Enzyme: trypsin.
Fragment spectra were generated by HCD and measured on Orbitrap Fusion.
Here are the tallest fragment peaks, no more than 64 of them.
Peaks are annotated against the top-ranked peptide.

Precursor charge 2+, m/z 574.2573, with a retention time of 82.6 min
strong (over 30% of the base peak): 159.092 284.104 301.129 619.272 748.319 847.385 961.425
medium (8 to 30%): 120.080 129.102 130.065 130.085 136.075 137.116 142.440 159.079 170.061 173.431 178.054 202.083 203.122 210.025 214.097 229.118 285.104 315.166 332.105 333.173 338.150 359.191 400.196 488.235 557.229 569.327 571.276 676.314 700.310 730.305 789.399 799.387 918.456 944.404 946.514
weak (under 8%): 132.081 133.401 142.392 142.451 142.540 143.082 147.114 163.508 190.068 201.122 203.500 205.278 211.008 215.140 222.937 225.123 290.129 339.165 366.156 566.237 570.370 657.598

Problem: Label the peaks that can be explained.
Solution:
847.385: y7
748.319: y6
159.092: imm W
619.272: y5
961.425: y8
284.104: b2-NH3
301.129: b2
359.191: y3
488.235: y4
730.305: y6-H2O
944.404: y8-NH3
400.196: b3
229.118: int VE
201.122: int VE-CO

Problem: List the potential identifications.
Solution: WNVEMESSR[Label:13C(6)15N(4)]
Certainty: 99%

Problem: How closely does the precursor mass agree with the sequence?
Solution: The error is -0.2 ppm, given a calculated m/z of 574.2574.

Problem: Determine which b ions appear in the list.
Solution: b2 and b3.

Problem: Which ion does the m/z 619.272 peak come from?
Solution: The identity of the m/z 619.272 peak is y5: the last 5 residues (MESSR), charge 1+.

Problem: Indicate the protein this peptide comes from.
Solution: Protein IWS1 homolog (IWS1, Q96ST2), residues 768 to 776.